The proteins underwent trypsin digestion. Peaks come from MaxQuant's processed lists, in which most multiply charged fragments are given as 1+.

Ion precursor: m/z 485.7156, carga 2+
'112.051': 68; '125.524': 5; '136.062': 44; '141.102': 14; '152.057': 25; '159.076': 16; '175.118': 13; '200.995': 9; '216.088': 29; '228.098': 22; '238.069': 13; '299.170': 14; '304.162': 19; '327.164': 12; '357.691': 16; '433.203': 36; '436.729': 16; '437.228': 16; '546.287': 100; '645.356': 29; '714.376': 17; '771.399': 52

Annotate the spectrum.
y4 546.287; y7-H3PO4 771.399; y3 433.203; y5 645.356; b3-H3PO4 228.098; y2 304.162; y6-H3PO4 714.376; b2 159.076; y6-H3PO4²⁺ 357.691; p-H3PO4²⁺ iso1 437.228; p-H3PO4²⁺ 436.729; y1 175.118; b4-H3PO4 327.164

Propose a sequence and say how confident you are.
TGS(+79.97)VIEER
Est. probability: 0.99

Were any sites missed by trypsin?
Missed sites: 0.

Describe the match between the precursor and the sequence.
That is an error of -0.2 ppm, since the calculated m/z is 485.7157.